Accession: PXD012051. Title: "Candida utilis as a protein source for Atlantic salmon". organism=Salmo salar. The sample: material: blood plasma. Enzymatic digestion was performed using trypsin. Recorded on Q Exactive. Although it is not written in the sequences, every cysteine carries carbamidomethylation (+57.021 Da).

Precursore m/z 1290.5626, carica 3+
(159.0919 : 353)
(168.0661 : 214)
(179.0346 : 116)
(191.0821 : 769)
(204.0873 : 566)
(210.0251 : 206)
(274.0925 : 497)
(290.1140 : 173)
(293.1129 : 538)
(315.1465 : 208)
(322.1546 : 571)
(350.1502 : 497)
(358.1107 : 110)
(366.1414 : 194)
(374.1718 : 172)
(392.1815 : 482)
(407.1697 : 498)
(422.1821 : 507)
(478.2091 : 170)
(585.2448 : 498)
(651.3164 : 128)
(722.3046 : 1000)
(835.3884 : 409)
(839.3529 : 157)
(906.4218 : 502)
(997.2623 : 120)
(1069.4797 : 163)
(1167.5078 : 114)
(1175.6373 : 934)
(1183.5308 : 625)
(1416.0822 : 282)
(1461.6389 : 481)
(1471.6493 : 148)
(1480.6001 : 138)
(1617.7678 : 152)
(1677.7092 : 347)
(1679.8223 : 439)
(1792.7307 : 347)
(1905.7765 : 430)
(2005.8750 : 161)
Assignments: immonium W 159.0919, int(WGA) 315.1465, a2 322.1546, b2 350.1502, b3 407.1697, y3 422.1821, b4 478.2091, y4 585.2448, y5 722.3046, y6 835.3884, y13^2+ 839.3529, y7 906.4218, y8 1069.4797, y9 1183.5308, y13 1677.7092, y14 1792.7307
Matches: {"YWGAASYLQTGNDDHWVIDTDYDNYAIHYSCR": "highly likely"}
Mods: only the fixed ones | Formula: C173H233N45O56S | Theoretical neutral mass: 3868.6489 Da | Error: +4.4 ppm | Intensity explained: 48% | Backbone bonds with an ion: 12 of 31 | From protein: Plasma retinol-binding protein II (RETB1, B5X9G7) | Protein positions: 105-136